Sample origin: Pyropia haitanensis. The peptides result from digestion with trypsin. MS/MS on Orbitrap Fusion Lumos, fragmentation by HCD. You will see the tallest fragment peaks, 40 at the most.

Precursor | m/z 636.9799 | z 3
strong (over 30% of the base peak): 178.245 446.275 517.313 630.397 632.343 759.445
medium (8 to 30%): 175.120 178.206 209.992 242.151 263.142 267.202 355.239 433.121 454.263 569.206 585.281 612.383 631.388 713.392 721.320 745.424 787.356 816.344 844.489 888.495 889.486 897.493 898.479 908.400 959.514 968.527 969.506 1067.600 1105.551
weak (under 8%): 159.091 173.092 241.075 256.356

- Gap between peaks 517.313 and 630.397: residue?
  The observed gap, 113.084, agrees with the residue mass of leucine or isoleucine (L/I), 113.084.

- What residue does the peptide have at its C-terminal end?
  That is arginine (R).

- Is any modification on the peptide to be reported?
  The answer is no.

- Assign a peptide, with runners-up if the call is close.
  AGIIDDSDYAEELAGLTR - 99%

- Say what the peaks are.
  y5+ (517.313); y4+ (446.275); y6+ (630.397); y7+ (759.445); y8+ (888.495); b3+ (242.151); b8+ (787.356); y1+ (175.120); int DDSD (433.121); y6-H2O+ (612.383); y9+ (959.514); b6+ (585.281); y10-NH3+ (1105.551); b4+ (355.239)
Likely co-fragmented peptide: VYVDHVLAAVVLQETVR (3+), giving b2+ (263.142); y5+ (632.343); y6+ (745.424); y7+ (844.489); b8+ (897.493); b9+ (968.527); b10+ (1067.600)